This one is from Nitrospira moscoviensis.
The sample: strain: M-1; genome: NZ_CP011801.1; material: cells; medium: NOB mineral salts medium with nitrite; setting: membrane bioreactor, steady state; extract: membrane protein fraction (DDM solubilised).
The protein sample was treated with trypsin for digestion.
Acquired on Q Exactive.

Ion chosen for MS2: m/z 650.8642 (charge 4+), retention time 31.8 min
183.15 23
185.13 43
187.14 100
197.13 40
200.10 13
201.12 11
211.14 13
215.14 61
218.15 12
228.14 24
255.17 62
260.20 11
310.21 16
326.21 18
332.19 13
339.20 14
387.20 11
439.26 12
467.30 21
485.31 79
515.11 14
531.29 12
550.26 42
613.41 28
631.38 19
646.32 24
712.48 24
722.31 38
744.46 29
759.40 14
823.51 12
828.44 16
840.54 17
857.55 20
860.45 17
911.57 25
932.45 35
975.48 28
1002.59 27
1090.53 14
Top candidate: LTINMVDRVLFDSGQAQVKPAGLK (90%)
PTMs: none
Formula: C115H194N32O34S
Theoretical neutral mass: 2599.4156 Da
Error: +4.6 ppm
Matched intensity: 41%
Bonds covered: 7 of 23
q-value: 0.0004
Protein: OmpA-like domain-containing protein (NITMOv2_2507, A0A0K2GD97)
Protein positions: 382-405
Neutral mass: 2599.428 Da
Ion assignments: 260.20 = y2, 485.31 = y5, 613.41 = y6, 712.48 = y7, 840.54 = y8, 911.57 = y9, 215.14 = b2, 823.51 = y8-NH3, 197.13 = b2-H2O, 310.21 = b3-H2O, 187.14 = a2, 339.20 = internal PAGL